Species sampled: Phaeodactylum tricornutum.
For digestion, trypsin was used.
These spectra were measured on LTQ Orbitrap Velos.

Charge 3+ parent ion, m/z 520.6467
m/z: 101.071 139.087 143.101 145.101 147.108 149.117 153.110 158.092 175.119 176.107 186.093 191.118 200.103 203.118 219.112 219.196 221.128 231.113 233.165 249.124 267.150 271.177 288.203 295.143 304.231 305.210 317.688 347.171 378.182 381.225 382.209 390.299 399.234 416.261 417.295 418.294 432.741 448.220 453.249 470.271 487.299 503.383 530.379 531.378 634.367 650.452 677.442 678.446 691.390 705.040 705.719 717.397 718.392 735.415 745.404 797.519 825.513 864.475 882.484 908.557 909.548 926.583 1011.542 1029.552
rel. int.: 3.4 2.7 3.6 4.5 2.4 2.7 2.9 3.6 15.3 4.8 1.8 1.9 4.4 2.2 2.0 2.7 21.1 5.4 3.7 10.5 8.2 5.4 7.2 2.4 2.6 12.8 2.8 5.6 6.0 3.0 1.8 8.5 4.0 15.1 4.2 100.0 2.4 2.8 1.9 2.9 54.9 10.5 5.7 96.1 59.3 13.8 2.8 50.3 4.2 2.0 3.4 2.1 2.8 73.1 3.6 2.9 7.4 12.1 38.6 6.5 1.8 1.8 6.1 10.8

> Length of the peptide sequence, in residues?
10 residues in total.

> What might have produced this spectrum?
[iTRAQ8plex]-LLFFTFAQIR
Estimated probability: 0.99

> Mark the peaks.
175.12 y1; 288.20 y2; 416.26 y3; 487.30 y4; 634.37 y5; 317.69 y5²⁺; 735.42 y6; 882.48 y7; 1029.55 y8; 418.29 b1; 531.38 b2; 678.45 b3; 825.51 b4; 158.09 y1-NH3; 271.18 y2-NH3; 399.23 y3-NH3; 470.27 y4-NH3; 718.39 y6-NH3; 864.48 y7-H2O; 432.74 y7-H2O²⁺; 1011.54 y8-H2O; 908.56 b5-H2O; 390.30 a1; 503.38 a2; 650.45 a3; 797.52 a4; 191.12 internal-FA-CO; 200.10 internal-AQ; 219.11 internal-FA; 221.13 internal-FT-CO; 231.11 internal-FT-H2O; 249.12 internal-FT; 267.15 internal-FF-CO; 295.14 internal-FF; 347.17 internal-FAQ; 448.22 internal-TFAQ; 101.07 imm(Q); 305.21 cleaved tag

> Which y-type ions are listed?
y1, y2, y3, y4, y5, y6, y7 and y8.

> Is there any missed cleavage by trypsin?
None.

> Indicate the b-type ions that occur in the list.
b1, b2, b3 and b4.

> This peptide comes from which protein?
Large ribosomal subunit protein uL5c (rpl5, A0T0J1), residues 121 to 130.